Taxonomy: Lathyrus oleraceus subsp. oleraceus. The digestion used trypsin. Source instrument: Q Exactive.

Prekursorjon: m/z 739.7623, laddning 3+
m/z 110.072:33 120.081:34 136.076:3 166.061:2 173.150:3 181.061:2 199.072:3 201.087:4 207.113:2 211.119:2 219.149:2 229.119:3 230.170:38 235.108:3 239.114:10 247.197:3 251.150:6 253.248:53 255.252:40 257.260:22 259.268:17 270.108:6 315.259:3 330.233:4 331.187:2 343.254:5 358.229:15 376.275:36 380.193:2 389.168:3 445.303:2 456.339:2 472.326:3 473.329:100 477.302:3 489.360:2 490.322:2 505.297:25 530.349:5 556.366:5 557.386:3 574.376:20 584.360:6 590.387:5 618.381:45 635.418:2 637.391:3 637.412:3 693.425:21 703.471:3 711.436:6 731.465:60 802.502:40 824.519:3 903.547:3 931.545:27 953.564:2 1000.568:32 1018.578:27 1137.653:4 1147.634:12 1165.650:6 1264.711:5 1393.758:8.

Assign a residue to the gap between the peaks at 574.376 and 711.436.
Gap 137.060: histidine (H), residue mass 137.059.

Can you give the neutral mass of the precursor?
2216.265 Da, from (m/z − 1.00728) × 3.

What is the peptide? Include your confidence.
[+229.1629]-QFLLAESFVEIHTPK[+229.1629]
Confidence in the match: confident

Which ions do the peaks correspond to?
m/z 110.072: immonium H
m/z 120.081: immonium F
m/z 201.087: int. AE
m/z 207.113: int. SF-CO
m/z 211.119: int. HT-CO
m/z 229.119: int. VE
m/z 230.170: cleaved tag
m/z 235.108: int. SF
m/z 239.114: int. HT
m/z 251.150: int. IH
m/z 330.233: a1
m/z 358.229: b1
m/z 376.275: y1
m/z 380.193: int. EIH
m/z 473.329: y2
m/z 477.302: a2
m/z 505.297: b2
m/z 556.366: y3-H2O
m/z 574.376: y3
m/z 590.387: a3
m/z 618.381: b3
m/z 693.425: y4-H2O
m/z 703.471: a4
m/z 711.436: y4
m/z 731.465: b4
m/z 802.502: b5
m/z 824.519: y5
m/z 903.547: a6
m/z 931.545: b6
m/z 953.564: y6
m/z 1000.568: b7-H2O
m/z 1018.578: b7
m/z 1137.653: a8
m/z 1147.634: b8-H2O
m/z 1165.650: b8
m/z 1264.711: b9
m/z 1393.758: b10

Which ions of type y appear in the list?
y1, y2, y3, y4, y5 and y6.

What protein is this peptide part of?
aspartate--tRNA ligase (KIW84_060721, A0A9D4W273, Pisum sativum), residues 245 to 259.